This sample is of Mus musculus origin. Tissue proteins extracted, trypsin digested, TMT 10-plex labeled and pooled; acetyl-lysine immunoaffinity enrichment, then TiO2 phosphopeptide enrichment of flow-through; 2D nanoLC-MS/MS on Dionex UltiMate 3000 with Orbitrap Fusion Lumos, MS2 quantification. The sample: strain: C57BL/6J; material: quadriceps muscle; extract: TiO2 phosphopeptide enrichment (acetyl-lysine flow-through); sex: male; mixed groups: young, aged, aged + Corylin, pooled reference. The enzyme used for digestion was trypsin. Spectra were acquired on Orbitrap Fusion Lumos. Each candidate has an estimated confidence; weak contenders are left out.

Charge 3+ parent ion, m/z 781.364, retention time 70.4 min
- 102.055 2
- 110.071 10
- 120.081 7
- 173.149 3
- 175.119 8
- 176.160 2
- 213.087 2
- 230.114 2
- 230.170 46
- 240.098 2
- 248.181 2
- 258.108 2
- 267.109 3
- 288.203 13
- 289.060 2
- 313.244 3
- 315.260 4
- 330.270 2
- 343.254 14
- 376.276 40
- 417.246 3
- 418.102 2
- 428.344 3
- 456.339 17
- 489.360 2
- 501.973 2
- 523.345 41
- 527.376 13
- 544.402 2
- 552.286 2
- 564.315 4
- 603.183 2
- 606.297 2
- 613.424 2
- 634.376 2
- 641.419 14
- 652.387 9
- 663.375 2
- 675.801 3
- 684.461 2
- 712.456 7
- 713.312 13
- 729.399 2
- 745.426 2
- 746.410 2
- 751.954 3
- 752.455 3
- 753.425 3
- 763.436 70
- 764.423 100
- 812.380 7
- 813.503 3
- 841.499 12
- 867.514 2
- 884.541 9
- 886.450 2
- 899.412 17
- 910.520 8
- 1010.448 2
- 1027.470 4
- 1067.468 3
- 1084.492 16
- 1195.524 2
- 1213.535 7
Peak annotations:
- 102.06: Imm-E
- 110.07: Imm-H
- 120.08: Imm-F
- 175.12: y1
- 230.17: tag ion
- 288.20: y2
- 315.26: a1
- 343.25: b1
- 417.25: y3
- 418.10: int(EC(+47.98)H)
- 428.34: a2
- 456.34: b2
- 527.38: b3
- 564.32: y4
- 613.42: a4
- 641.42: b4
- 675.80: y11^2
- 684.46: a5
- 712.46: b5
- 713.31: y5
- 812.38: y6
- 813.50: a6
- 841.50: b6
- 899.41: y7
- 1010.45: y8-17
- 1027.47: y8
- 1067.47: y9-17
- 1084.49: y9
- 1195.52: y10-18
- 1213.54: y10
Shortlist:
1. (+229.16)-LLANAEC(+47.98)HEGQSVC(+45.99)FEIR	90%
Modified residues: a TMT 6/10/11-plex tag on the N-terminus, trioxidation on C7 and methylthio (MMTS) blocking on C14; Chemical formula: C94[13C]4H157N26[15N]O33S3; Matched intensity: 43%; Taxon: Mus musculus; Order not shown by the fragments: none